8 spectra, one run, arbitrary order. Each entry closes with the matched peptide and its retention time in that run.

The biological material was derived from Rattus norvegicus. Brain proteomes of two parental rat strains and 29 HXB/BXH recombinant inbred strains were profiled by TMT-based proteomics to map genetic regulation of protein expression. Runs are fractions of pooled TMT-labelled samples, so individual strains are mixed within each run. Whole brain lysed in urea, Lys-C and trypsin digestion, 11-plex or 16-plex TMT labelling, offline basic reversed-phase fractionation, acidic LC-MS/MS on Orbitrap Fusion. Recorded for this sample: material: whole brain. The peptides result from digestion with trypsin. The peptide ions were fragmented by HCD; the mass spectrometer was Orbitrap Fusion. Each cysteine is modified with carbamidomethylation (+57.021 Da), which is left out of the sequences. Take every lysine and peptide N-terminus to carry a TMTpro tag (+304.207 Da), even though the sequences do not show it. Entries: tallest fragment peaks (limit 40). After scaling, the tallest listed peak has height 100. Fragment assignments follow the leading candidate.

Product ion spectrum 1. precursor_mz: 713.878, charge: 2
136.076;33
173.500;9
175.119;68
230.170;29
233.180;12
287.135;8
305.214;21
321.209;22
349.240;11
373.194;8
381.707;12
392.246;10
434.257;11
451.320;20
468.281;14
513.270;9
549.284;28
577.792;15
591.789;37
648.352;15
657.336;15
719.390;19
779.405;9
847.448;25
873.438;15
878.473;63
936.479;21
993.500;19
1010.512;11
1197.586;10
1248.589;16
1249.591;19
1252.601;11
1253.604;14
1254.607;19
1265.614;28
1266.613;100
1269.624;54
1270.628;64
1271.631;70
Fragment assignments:
ion	m/z
y1	175.119
y7	878.473
Y immonium	136.076
b2	549.284
b5	847.448
cleaved tag	305.214
y8	993.500
b4	719.390
b3	648.352
b1	434.257
b6	1010.512
y6	779.405
y2-NH3	287.135
Rank 1: EDVAQYIER
P(correct): 0.99
tR = 49.6 min

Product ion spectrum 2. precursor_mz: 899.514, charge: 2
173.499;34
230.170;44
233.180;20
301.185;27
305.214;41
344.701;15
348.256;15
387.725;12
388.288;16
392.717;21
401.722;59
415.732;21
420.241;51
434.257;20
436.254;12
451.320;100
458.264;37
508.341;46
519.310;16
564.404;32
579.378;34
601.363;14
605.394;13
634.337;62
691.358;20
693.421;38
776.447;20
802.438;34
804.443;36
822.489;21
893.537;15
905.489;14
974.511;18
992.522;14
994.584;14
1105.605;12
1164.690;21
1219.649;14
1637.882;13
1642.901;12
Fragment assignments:
ion	m/z
y1	451.320
b3	634.337
b1	420.241
y2	508.341
cleaved tag	305.214
y4	693.421
b5	804.443
y3	579.378
y9	1164.690
b4	691.358
a5	776.447
b7-H2O	974.511
b2	519.310
y6	893.537
b7	992.522
y7	994.584
b9	1219.649
b6	905.489
b8	1105.605
Rank 1: DVDGLTSINAGK
P(correct): 0.99
tR = 55.9 min

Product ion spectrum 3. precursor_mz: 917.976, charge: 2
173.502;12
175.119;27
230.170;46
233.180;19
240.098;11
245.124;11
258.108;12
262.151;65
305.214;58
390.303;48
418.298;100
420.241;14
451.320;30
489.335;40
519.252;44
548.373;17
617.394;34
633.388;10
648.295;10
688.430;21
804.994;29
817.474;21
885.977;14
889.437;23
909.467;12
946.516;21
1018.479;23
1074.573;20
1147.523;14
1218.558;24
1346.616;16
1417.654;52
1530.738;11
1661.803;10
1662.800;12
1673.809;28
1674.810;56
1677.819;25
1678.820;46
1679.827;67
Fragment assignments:
ion	m/z
b1	418.298
y2	262.151
cleaved tag	305.214
y12	1417.654
a1	390.303
y4	519.252
b2	489.335
b3	617.394
y1	175.119
y10	1218.558
y8	1018.479
y7	889.437
b6	946.516
b4	688.430
b5	817.474
b7	1074.573
y11	1346.616
y9	1147.523
prec-NH3²⁺	909.467
int EQ	258.108
y2-NH3	245.124
int EQ-H2O	240.098
y5	648.295
Rank 1: LAQAEEQLEQESR
P(correct): 0.99
tR = 63.4 min

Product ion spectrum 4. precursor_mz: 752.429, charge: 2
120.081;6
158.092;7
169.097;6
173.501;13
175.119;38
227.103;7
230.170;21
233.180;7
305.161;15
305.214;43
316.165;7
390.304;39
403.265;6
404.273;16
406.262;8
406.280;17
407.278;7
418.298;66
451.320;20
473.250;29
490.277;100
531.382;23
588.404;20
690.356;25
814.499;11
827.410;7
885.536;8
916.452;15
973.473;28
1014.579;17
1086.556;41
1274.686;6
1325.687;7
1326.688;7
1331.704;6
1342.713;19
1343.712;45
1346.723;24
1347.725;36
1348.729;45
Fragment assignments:
ion	m/z
y4	490.277
b1	418.298
cleaved tag	305.214
y10	1086.556
a1	390.304
y1	175.119
y4-NH3	473.250
y9	973.473
y6	690.356
b2	531.382
b3	588.404
b7	1014.579
y2-NH3	305.161
y8	916.452
b5	814.499
b6	885.536
int PAF	316.165
y1-NH3	158.092
int PE	227.103
int PA	169.097
F immonium	120.081
Rank 1: ILGPEAEPAFR
P(correct): 0.99
tR = 65.8 min

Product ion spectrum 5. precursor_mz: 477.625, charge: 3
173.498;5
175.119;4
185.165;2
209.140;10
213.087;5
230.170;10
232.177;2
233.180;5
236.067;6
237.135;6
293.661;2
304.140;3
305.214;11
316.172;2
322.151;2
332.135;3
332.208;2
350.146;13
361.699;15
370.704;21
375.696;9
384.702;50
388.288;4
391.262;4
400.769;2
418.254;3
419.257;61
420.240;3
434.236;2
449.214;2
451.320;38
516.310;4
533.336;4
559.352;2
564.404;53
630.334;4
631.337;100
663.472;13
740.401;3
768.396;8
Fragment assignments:
ion	m/z
b3	631.337
b1	419.257
y2	564.404
b4²⁺	384.702
y1	451.320
y3	663.472
int PDH	350.146
cleaved tag	305.214
int HV-CO	209.140
b4-H2O²⁺	375.696
b4	768.396
int HV	237.135
int PD	213.087
a1	391.262
b2	516.310
a4	740.401
b5²⁺	434.236
int PDHV	449.214
y4²⁺	400.769
Rank 1: NPDHVLK
P(correct): 0.99
tR = 26.1 min

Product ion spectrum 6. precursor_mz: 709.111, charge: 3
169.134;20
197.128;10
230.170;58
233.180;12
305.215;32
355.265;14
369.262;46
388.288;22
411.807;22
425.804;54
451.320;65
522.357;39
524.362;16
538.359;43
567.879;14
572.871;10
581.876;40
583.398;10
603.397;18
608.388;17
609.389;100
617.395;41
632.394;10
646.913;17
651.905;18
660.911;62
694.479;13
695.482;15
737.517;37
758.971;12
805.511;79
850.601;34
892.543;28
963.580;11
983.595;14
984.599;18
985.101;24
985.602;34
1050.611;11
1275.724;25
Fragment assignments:
ion	m/z
y3	609.389
y5	805.511
y1	451.320
b7²⁺	660.911
b2²⁺	425.804
b1²⁺	369.262
b4²⁺	538.359
b6²⁺	617.395
b5²⁺	581.876
y2	522.357
b1	737.517
b2	850.601
cleaved tag	305.215
y6	892.543
y10	1275.724
int PV-CO	169.134
b7-H2O²⁺	651.905
b6-H2O²⁺	608.388
b9²⁺	758.971
y8	1050.611
y7	963.580
b5-H2O²⁺	572.871
int PV	197.128
Rank 1: KLPQSASPVSAK
P(correct): 0.99
tR = 41.9 min

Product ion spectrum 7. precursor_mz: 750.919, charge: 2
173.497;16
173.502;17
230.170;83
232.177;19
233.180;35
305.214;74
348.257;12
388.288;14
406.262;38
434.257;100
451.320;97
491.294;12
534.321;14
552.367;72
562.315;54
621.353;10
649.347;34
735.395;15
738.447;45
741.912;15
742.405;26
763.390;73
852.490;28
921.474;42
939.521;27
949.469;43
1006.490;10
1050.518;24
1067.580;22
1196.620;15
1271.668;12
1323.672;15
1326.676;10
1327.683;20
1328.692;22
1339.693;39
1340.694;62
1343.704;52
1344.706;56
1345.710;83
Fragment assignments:
ion	m/z
b1	434.257
y1	451.320
cleaved tag	305.214
b4	763.390
y2	552.367
b2	562.315
y3	738.447
b5	949.469
a5	921.474
a1	406.262
b3	649.347
y4	852.490
y5	939.521
prec-NH3²⁺	742.405
b6	1050.518
y6	1067.580
prec-H2O²⁺	741.912
a4	735.395
a2	534.321
a3	621.353
Rank 1: EQSNWTK
P(correct): 0.99
tR = 29.1 min

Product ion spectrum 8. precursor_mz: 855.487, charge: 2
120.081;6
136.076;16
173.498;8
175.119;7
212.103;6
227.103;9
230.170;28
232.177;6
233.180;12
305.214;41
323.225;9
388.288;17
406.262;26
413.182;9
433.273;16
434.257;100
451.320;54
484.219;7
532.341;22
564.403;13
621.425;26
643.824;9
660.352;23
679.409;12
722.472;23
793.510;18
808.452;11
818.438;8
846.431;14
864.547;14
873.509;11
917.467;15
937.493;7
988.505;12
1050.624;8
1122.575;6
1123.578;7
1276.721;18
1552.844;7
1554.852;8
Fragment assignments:
ion	m/z
b1	434.257
y1	451.320
cleaved tag	305.214
a1	406.262
y3	621.425
y4	722.472
b3	660.352
y5	793.510
y9	1276.721
b5	917.467
y6	864.547
b4	846.431
y2	564.403
b6	988.505
int PE	227.103
int PEW	413.182
a4	818.438
y7	1050.624
int PEWA	484.219
Rank 1: EPEWAATGLK
P(correct): 0.99
tR = 64.2 min